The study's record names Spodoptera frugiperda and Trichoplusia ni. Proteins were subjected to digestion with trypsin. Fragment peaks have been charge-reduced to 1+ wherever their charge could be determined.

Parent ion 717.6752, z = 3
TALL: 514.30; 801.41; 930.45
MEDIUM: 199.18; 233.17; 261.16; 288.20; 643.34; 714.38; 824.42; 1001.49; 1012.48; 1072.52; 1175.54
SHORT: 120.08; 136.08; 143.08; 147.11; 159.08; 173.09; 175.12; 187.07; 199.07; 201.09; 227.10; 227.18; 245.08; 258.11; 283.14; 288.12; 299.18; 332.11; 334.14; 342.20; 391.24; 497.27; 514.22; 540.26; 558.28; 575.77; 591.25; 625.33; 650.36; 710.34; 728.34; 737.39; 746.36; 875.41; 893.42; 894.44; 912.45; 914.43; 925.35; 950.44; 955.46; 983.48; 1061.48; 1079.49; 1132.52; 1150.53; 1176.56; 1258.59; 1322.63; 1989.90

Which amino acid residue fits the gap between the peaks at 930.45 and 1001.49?
Subtraction gives 71.04, which matches the residue mass of alanine (A) (71.04).

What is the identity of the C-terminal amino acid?
R, that is, arginine.

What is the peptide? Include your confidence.
LLDESSTFGEAAESAEPELR
Conf.: 99%

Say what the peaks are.
| m/z | ion |
|---|---|
| 120.08 | imm(F) |
| 143.08 | int(AA) |
| 159.08 | int(SA) |
| 173.09 | int(EA-CO) |
| 175.12 | y1 |
| 187.07 | int(GE) |
| 199.18 | a2 |
| 201.09 | int(EA) |
| 227.10 | int(EP) |
| 227.18 | b2 |
| 245.08 | int(DE) |
| 258.11 | int(GEA) |
| 288.12 | int(AES) |
| 288.20 | y2 |
| 332.11 | int(DES) |
| 334.14 | int(FGE) |
| 342.20 | b3 |
| 497.27 | y4-NH3 |
| 514.30 | y4 |
| 558.28 | b5 |
| 625.33 | y5-H2O |
| 643.34 | y5 |
| 714.38 | y6 |
| 728.34 | b7-H2O |
| 746.36 | b7 |
| 801.41 | y7 |
| 875.41 | b8-H2O |
| 930.45 | y8 |
| 950.44 | b9 |
| 983.48 | y9-H2O |
| 1001.49 | y9 |
| 1061.48 | b10-H2O |
| 1072.52 | y10 |
| 1079.49 | b10 |
| 1132.52 | b11-H2O |
| 1150.53 | b11 |
| 1258.59 | y12 |

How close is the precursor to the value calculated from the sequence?
Referenced to the computed m/z of 717.6745, the error is +1.0 ppm.

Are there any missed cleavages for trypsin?
No missed sites.

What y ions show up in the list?
y1, y2, y4, y5, y6, y7, y8, y9, y10 and y12.

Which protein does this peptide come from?
Probable malonyl-CoA-acyl carrier protein transacylase, mitochondrial (LOC113500975, A0A7E5WAP3, Trichoplusia ni), residues 38 to 57.